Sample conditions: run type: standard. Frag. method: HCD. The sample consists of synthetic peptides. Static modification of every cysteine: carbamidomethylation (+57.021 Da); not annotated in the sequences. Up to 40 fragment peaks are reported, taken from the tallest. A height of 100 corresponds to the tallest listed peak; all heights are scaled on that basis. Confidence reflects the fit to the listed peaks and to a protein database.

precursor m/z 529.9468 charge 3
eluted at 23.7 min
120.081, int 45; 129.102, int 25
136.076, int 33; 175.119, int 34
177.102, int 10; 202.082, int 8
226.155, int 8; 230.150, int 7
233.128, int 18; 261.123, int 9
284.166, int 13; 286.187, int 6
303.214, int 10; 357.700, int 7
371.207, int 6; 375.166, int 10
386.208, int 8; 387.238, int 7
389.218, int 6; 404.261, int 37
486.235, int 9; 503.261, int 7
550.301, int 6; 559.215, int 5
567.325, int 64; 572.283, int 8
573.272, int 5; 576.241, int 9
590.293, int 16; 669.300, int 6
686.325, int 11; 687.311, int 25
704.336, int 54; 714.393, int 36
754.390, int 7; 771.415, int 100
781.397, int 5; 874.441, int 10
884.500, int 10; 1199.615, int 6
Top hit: KPYNSNIGFYTKR, 0.99
Mods: none
Chemical formula: C73H110N20O20
Monoisotopic mass: 1586.8205 Da
Neutral mass: 1586.819 Da
Stretches of unproven order: K1-P2
Interpreted peaks: {"y1": 175.119, "y2": 303.214, "y3": 404.261, "y4": 567.325, "y4++": 284.166, "y5": 714.393, "y5++": 357.700, "y6": 771.415, "y6++": 386.208, "y7": 884.500, "y10": 1199.615, "b2": 226.155, "b3": 389.218, "b4": 503.261, "b5": 590.293, "b6": 704.336, "b8": 874.441, "y2-NH3": 286.187, "y3-NH3": 387.238, "y4-NH3": 550.301, "y6-NH3": 754.390, "b3-H2O": 371.207, "b4-NH3": 486.235, "b5-H2O": 572.283, "b5-NH3": 573.272, "b6-H2O": 686.325, "b6-NH3": 687.311, "int. NS": 202.082, "int. TK": 230.150, "int. PY-CO": 233.128, "int. PY": 261.123, "int. PYN": 375.166, "int. PYNSN": 576.241, "imm F": 120.081, "imm Y": 136.076}